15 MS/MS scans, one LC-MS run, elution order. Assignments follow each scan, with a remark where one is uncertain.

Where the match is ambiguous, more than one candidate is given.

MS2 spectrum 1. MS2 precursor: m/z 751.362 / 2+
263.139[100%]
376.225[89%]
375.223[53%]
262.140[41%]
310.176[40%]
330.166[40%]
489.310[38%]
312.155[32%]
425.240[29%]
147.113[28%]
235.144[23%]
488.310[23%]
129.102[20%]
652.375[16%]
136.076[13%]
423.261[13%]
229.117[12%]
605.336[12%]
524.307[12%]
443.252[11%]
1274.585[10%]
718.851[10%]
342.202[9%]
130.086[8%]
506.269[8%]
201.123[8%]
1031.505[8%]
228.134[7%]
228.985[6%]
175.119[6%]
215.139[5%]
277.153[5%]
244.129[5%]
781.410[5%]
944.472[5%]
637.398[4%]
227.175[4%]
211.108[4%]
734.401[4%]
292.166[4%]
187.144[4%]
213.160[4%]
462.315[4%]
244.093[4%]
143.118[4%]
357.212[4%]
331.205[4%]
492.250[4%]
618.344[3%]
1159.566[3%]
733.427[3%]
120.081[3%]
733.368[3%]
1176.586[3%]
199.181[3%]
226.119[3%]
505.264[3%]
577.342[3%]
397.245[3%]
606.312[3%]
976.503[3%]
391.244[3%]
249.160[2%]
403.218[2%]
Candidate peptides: none found

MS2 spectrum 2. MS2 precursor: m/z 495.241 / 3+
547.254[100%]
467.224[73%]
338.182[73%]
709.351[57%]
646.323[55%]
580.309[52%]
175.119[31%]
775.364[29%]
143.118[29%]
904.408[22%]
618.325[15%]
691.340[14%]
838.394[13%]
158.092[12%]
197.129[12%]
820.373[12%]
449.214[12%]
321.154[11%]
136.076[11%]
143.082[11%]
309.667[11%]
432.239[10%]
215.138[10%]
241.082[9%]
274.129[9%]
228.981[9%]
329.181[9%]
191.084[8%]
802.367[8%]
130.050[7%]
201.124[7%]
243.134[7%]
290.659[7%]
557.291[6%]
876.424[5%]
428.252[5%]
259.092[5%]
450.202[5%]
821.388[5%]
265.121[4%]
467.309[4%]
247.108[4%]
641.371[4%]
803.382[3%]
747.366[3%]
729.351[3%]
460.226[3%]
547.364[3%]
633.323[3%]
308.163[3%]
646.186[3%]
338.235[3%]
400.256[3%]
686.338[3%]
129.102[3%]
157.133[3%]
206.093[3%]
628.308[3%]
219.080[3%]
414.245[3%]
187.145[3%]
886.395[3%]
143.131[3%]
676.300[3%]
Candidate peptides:
1. SMK(me)ADVEEIEYR, tentative, 55%
2. SMKAD(me)VEEIEYR, speculative, 35%
Too few site-determining ions to place the modification firmly.
Interpreted peaks (best match):
547.254 → b5+
467.224 → y3+
338.182 → y2+
709.351 → y5+
646.323 → b6+
580.309 → y4+
175.119 → y1+
775.364 → b7+
904.408 → b8+
618.325 → a6+
691.340 → y5-H2O+
838.394 → y6+
158.092 → y1-NH3+
449.214 → y3-H2O+
321.154 → y2-NH3+
136.076 → immonium Y
215.138 → int. EI-CO
241.082 → int. EE-H2O
274.129 → b5++
329.181 → int. K(me)AD
191.084 → a2+
243.134 → int. EI
290.659 → y4++
428.252 → int. K(me)ADV
259.092 → int. EE
450.202 → y3-NH3+
747.366 → a7+
460.226 → y7-H2O++
633.323 → y10++
628.308 → b6-H2O+
219.080 → b2+
886.395 → b8-H2O+

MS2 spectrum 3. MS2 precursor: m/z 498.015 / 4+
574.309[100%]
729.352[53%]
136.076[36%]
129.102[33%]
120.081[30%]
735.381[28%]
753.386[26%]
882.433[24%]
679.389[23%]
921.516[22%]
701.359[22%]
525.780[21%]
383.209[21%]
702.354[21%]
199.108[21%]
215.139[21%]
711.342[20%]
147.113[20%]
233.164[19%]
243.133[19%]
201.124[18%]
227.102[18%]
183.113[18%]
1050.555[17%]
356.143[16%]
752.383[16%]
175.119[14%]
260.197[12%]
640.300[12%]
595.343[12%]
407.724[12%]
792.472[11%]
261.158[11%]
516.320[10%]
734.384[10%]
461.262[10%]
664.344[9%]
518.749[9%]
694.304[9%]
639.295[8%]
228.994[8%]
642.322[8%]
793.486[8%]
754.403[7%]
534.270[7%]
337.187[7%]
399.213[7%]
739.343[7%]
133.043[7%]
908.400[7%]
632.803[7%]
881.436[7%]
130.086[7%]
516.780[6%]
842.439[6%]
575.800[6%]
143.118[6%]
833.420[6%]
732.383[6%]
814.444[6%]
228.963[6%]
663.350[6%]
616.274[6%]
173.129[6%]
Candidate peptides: unidentified

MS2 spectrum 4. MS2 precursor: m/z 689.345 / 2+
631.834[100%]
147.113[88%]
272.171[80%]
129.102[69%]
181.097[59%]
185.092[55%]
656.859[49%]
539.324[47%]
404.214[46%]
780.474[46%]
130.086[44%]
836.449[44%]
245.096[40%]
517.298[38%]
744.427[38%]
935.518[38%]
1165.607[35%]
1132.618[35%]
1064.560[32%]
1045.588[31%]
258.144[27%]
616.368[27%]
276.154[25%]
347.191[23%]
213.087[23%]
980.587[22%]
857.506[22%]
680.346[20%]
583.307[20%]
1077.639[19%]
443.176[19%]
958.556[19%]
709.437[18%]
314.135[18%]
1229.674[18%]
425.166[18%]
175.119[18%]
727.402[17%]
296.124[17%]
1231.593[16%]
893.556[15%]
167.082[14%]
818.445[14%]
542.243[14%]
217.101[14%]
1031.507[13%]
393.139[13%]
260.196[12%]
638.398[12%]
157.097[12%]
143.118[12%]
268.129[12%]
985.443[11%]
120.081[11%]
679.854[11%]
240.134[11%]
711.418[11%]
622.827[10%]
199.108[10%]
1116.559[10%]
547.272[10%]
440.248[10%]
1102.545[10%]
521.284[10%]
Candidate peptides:
1. DPTEVFK(me)AEAEK, good, 85%
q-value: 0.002
Interpreted peaks:
631.834 → y11++
147.113 → y1+
129.102 → y1-H2O+
181.097 → int. PT-H2O
185.092 → a2+
130.086 → y1-NH3+
836.449 → y7+
935.518 → y8+
1165.607 → y10+
1064.560 → y9+
258.144 → y2-H2O+
276.154 → y2+
347.191 → y3+
213.087 → b2+
680.346 → prec-H2O++
583.307 → y10++
443.176 → b4+
314.135 → b3+
425.166 → b4-H2O+
296.124 → b3-H2O+
1231.593 → b11+
818.445 → y7-H2O+
542.243 → b5+
1031.507 → b9+
120.081 → immonium F
622.827 → y11-H2O++
199.108 → int. PT
547.272 → y5+
1102.545 → b10+

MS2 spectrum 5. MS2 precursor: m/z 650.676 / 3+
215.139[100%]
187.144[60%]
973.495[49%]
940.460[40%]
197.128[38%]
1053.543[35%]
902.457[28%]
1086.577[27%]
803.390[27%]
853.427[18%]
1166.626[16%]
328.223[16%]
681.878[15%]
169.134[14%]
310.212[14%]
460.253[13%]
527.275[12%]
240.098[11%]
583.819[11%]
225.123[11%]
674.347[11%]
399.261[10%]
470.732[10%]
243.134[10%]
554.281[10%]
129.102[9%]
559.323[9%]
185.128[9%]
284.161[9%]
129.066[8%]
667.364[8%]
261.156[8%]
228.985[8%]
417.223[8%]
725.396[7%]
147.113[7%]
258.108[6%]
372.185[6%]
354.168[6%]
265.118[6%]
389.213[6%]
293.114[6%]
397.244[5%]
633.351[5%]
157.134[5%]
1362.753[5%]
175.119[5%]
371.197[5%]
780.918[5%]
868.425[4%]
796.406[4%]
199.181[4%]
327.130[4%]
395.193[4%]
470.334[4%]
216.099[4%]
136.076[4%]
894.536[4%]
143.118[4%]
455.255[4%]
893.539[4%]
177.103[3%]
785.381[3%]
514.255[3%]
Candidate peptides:
1. ELEQSPIVLSGELHNQR via the M+1 peak, good, 90%
2. ELEQSPVILSGELHNQR via the M+1 peak, speculative, 10%
These differ by one swap of neighbours.
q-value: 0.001
Interpreted peaks (best match):
215.139 → a2+
940.460 → y8+
1053.543 → y9+
853.427 → y7+
681.878 → y12++
310.212 → int. PIV
527.275 → y9++
225.123 → b2-H2O+
470.732 → y8++
243.134 → b2+
554.281 → y4+
667.364 → y5+
417.223 → y3+
725.396 → y13++
354.168 → b3-H2O+
397.244 → int. SPIV
633.351 → y11++
1362.753 → y12+
175.119 → y1+
796.406 → y6+

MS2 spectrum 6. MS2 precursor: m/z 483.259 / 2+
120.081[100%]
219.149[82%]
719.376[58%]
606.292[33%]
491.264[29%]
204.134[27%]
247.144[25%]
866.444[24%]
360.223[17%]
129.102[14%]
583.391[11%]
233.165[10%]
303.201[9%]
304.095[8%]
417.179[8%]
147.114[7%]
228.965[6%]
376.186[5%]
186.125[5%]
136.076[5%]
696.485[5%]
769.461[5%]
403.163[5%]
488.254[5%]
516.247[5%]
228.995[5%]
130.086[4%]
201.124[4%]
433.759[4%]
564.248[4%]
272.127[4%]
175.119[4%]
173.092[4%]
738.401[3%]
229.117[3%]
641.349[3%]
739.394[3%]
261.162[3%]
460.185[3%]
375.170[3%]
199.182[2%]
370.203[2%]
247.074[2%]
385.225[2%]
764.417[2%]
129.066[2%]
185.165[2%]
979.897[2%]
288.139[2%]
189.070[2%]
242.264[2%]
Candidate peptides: unidentified

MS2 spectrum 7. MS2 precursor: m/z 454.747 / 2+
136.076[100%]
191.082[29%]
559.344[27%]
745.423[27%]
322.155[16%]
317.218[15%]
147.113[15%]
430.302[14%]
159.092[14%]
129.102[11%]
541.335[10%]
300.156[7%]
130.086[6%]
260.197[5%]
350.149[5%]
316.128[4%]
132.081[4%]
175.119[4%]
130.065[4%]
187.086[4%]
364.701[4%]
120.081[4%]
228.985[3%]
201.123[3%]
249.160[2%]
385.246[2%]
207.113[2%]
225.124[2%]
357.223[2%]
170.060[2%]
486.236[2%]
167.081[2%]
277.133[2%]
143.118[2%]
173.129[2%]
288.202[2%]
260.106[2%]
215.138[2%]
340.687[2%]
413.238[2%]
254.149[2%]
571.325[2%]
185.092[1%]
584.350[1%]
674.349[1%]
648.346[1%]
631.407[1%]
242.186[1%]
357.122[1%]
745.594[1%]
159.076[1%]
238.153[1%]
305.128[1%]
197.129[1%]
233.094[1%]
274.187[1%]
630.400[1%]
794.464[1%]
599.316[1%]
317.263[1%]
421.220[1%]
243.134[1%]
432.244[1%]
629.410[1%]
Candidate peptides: none found

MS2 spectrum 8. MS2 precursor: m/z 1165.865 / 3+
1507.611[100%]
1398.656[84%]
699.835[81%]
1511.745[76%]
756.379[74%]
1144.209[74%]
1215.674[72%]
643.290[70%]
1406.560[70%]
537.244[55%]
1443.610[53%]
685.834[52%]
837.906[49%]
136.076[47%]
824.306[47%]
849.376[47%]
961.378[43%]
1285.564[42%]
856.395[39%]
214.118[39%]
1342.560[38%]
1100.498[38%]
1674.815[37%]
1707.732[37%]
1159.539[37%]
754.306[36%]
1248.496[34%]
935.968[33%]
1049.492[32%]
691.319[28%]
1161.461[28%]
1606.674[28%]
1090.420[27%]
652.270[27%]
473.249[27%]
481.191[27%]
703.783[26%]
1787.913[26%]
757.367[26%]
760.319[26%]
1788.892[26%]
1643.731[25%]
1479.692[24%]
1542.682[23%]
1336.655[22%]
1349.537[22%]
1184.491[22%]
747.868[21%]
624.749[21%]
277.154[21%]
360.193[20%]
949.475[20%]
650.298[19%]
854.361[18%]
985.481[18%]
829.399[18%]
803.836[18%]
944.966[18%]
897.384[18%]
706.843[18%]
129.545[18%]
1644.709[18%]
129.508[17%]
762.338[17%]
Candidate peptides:
1. VNVNTGDREDQGILYLTVTGTSAEHGDDGM(ox)TGR via the M+1 peak, good, 90%
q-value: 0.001
Interpreted peaks:
1507.611 → y15+
1398.656 → b13+
699.835 → b13++
1511.745 → b14+
756.379 → b14++
1144.209 → prec-CH4SO+++
643.290 → b12++
1406.560 → y14+
537.244 → y5+
1443.610 → y15-CH4SO+
837.906 → b15++
136.076 → immonium Y
824.306 → y8+
961.378 → y9+
1285.564 → b12+
214.118 → b2+
1342.560 → y14-CH4SO+
1100.498 → b10+
1674.815 → b15+
1707.732 → y17+
1159.539 → prec-H2O+++
754.306 → y15++
1248.496 → y12+
935.968 → b17-H2O++
691.319 → b13-NH3++
1161.461 → y11+
1606.674 → y16+
1090.420 → y10+
652.270 → y6+
473.249 → y5-CH4SO+
481.191 → y9++
703.783 → y14++
1787.913 → b16+
760.319 → y8-CH4SO+
1643.731 → y17-CH4SO+
1479.692 → b28++
1542.682 → y16-CH4SO+
1349.537 → y13+
1184.491 → y12-CH4SO+
747.868 → b14-NH3++
624.749 → y12++
277.154 → int. LY
854.361 → y17++
985.481 → b9+
829.399 → b15-NH3++
803.836 → y16++
944.966 → b17++
897.384 → y9-CH4SO+

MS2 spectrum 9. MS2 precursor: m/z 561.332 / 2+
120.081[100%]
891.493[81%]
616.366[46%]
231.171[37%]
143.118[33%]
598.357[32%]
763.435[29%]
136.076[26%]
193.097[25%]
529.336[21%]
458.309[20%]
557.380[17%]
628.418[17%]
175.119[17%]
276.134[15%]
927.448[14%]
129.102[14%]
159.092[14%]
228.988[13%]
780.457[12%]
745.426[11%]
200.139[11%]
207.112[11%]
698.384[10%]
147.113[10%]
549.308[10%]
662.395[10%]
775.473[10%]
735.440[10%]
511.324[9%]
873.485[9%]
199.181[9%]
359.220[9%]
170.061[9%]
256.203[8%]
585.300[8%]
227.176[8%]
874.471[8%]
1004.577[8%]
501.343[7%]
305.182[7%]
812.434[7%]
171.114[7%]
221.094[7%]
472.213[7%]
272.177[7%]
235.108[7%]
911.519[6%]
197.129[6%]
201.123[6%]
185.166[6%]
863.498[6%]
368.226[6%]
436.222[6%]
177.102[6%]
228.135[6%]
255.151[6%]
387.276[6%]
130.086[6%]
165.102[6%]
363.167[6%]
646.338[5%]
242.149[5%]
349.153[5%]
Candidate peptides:
1. LK(me)SSVSFQLV, good, 85%
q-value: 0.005
Interpreted peaks:
120.081 → immonium F
891.493 → b8+
616.366 → b6+
231.171 → y2+
598.357 → b6-H2O+
763.435 → b7+
529.336 → b5+
276.134 → int. FQ
745.426 → b7-H2O+
207.112 → int. SF-CO
735.440 → a7+
511.324 → b5-H2O+
873.485 → b8-H2O+
256.203 → b2+
874.471 → b8-NH3+
1004.577 → b9+
501.343 → a5+
235.108 → int. SF
863.498 → a8+
363.167 → int. SFQ
242.149 → int. QL

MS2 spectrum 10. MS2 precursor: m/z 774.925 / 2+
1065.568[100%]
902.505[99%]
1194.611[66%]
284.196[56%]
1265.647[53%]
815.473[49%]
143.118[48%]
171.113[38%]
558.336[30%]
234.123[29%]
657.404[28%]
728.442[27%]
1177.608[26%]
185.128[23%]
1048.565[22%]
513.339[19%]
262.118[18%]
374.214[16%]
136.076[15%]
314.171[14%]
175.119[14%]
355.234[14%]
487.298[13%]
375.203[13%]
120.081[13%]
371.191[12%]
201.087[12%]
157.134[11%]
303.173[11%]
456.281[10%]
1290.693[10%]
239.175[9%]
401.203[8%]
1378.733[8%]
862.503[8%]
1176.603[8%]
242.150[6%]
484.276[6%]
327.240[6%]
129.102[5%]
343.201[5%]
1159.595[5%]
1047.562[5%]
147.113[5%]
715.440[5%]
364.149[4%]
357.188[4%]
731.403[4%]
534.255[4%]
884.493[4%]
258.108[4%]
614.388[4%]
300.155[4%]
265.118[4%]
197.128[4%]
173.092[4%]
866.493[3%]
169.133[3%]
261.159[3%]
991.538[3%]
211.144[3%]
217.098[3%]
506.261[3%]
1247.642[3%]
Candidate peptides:
1. GILAEYSSAVALAGGR(me), tentative, 50%
Interpreted peaks:
1065.568 → y11+
902.505 → y10+
1194.611 → y12+
284.196 → b3+
1265.647 → y13+
815.473 → y9+
143.118 → a2+
171.113 → b2+
558.336 → y6+
657.404 → y7+
728.442 → y8+
185.128 → int. LA
374.214 → y4+
136.076 → immonium Y
314.171 → int. LAE
355.234 → b4+
487.298 → y5+
201.087 → int. AE
157.134 → int. LA-CO
456.281 → a5+
1378.733 → y14+
1176.603 → y12-H2O+
242.150 → int. AVA
484.276 → b5+
327.240 → a4+
1047.562 → y11-H2O+
364.149 → int. AEY
357.188 → y4-NH3+
884.493 → y10-H2O+
173.092 → int. AE-CO
1247.642 → y13-H2O+

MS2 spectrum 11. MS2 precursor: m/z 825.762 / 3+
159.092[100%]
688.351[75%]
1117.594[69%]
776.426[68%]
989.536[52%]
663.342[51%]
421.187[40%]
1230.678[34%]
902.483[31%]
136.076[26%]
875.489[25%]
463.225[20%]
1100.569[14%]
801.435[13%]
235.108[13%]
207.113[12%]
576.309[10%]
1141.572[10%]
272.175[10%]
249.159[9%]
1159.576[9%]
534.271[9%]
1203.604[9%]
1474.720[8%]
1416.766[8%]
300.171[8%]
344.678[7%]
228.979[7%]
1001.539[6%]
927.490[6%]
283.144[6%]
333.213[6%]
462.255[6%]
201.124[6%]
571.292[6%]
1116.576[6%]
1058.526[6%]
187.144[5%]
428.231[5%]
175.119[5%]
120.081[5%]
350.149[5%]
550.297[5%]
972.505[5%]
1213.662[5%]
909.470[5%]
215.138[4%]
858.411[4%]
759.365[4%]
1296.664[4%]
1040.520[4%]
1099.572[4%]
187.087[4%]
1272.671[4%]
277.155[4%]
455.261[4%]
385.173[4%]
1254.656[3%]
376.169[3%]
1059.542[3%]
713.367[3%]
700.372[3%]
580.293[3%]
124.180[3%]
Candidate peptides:
1. YIELHGLTMTLSDVTIPEEATK(me), fair, 70%
2. YIELHGLTMTLSDVTIPEE(me)ATK, speculative, 10%
Too few site-determining ions to place the modification firmly.
Interpreted peaks (best match):
688.351 → y6+
902.483 → y8+
136.076 → immonium Y
801.435 → y7+
1141.572 → b10-H2O+
249.159 → a2+
1159.576 → b10+
1203.604 → y11+
1474.720 → b13+
344.678 → y6++
1001.539 → y9+
927.490 → b8+
333.213 → y3+
462.255 → y4+
571.292 → b10-H2O++
1116.576 → y10+
1058.526 → b9+
909.470 → b8-H2O+
1040.520 → b9-H2O+
1272.671 → b11+
277.155 → b2+
1254.656 → b11-H2O+
713.367 → b6+
700.372 → y13-H2O++
580.293 → b10++

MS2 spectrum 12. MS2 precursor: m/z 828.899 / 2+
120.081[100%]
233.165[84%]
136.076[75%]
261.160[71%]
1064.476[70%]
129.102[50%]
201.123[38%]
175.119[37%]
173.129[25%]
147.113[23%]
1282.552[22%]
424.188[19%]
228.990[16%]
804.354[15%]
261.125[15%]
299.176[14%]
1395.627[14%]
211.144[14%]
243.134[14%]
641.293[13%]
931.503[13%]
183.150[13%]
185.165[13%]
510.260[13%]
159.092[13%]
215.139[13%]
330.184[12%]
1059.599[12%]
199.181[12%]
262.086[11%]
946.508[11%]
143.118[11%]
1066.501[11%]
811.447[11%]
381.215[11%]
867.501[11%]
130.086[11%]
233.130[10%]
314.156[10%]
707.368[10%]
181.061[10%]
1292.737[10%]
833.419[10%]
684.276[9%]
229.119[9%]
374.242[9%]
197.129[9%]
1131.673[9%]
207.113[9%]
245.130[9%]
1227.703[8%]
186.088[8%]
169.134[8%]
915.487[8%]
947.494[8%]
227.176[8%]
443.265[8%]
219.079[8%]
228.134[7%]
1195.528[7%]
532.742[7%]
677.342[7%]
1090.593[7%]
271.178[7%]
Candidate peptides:
1. IFLSMPYYMESFK via the M+1 peak, firm, 99%
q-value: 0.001
Interpreted peaks:
120.081 → immonium F
233.165 → a2+
136.076 → immonium Y
261.160 → b2+
1064.476 → y8+
129.102 → y1-H2O+
201.123 → int. LS
173.129 → int. LS-CO
147.113 → y1+
1282.552 → y10+
424.188 → int. PYY
804.354 → y6+
261.125 → int. PY
1395.627 → y11+
641.293 → y5+
510.260 → y4+
381.215 → y3+
130.086 → y1-NH3+
233.130 → int. PY-CO
374.242 → b3+
443.265 → b4-H2O+
219.079 → int. SM
1195.528 → y9+
532.742 → y8++

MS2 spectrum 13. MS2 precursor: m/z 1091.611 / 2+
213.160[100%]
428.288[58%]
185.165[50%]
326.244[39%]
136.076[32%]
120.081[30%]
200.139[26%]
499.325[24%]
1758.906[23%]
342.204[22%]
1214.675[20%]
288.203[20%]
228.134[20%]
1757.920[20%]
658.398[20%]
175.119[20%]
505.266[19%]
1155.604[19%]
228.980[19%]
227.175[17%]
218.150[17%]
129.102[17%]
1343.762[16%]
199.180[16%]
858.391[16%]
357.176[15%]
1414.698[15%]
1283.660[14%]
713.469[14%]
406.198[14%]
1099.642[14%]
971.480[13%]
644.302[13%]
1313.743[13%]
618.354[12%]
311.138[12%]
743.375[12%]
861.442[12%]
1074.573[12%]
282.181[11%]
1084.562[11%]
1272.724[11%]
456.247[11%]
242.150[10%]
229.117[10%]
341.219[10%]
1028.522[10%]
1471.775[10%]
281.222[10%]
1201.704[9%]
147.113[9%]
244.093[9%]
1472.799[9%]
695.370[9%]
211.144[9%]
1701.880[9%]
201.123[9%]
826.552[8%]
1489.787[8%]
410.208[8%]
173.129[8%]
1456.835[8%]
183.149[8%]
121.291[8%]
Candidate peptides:
1. VLIVGGGDSAVDW(ox)ALTLAPIAK, fair, 70%
Interpreted peaks:
213.160 → b2+
428.288 → y4+
185.165 → a2+
326.244 → b3+
200.139 → y2-H2O+
499.325 → y5+
1214.675 → y11+
1757.920 → y18+
218.150 → y2+
129.102 → y1-H2O+
1099.642 → y10+
1313.743 → y12+
282.181 → int. LAP
147.113 → y1+
201.123 → y2-NH3+
826.552 → y8+

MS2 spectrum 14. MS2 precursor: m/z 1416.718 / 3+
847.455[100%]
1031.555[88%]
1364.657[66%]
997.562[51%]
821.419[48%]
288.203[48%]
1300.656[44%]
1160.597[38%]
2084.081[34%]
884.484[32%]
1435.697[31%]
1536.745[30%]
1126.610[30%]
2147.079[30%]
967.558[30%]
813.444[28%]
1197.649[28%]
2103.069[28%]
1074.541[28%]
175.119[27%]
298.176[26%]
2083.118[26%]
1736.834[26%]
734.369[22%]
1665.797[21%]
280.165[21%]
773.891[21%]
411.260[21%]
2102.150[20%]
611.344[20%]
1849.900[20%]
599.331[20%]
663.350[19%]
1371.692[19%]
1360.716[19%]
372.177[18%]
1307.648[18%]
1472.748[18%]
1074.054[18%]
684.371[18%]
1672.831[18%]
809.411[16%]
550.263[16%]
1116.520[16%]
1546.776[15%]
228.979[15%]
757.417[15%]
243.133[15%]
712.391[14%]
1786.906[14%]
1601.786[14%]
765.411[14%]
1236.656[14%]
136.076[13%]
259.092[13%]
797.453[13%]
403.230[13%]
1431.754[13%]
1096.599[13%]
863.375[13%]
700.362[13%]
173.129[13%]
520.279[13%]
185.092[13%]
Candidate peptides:
1. TVGGKEQLAIEAYADALEEIPSILAETAGMEPISTLMDLR via the M+2 peak, good, 90%
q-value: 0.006
Interpreted peaks:
997.562 → b10+
288.203 → y2+
884.484 → b9+
1126.610 → b11+
813.444 → b8+
1197.649 → b12+
175.119 → y1+
298.176 → int. IPS
280.165 → int. IPS-H2O
773.891 → b15++
411.260 → int. IPSI
611.344 → int. PSILAE
599.331 → b12++
1360.716 → b13+
372.177 → int. LEE
1672.831 → y31-H2O++
809.411 → b16++
1546.776 → b15+
136.076 → immonium Y
403.230 → y3+
1431.754 → b14+
700.362 → b7+
173.129 → a2+

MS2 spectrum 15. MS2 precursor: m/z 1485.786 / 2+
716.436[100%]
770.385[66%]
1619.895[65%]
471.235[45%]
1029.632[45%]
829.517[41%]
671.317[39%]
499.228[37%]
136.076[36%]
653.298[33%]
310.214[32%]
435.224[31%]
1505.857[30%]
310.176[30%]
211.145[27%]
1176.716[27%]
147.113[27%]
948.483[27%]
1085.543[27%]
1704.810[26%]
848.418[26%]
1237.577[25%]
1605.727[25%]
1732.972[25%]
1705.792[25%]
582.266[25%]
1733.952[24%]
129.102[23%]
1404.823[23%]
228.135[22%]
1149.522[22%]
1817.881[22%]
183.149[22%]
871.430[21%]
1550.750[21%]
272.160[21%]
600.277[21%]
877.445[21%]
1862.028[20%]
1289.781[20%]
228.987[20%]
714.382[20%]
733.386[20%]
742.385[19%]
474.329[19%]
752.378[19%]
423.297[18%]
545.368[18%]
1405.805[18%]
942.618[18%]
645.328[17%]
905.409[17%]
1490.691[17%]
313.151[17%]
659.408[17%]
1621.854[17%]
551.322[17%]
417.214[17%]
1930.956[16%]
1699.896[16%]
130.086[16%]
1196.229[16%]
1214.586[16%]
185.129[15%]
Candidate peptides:
1. IASYLNADLM(ox)EINTDLFSLIGNATLLK via the M+1 peak, firm, 99%
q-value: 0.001
Interpreted peaks:
716.436 → y7+
1619.895 → y15+
1029.632 → y10+
829.517 → y8+
136.076 → immonium Y
435.224 → b4+
1505.857 → y14+
1176.716 → y11+
147.113 → y1+
848.418 → b8+
1237.577 → b11+
1732.972 → y16+
129.102 → y1-H2O+
1404.823 → y13+
228.135 → int. LN
272.160 → b3+
1862.028 → y17+
1289.781 → y12+
733.386 → b7+
474.329 → y4+
545.368 → y5+
645.328 → b6-NH3+
659.408 → y6+
417.214 → b4-H2O+
130.086 → y1-NH3+
185.129 → b2+

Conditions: Sample conditions: organism: Metallosphaera javensis and Candidatus Micrarchaeota ARM-1; material: whole cells; treatment: co-culture with symbiont ARM-1. The protease used was trypsin. Tandem mass spectra were obtained on Orbitrap Exploris 480 by means of HCD fragmentation.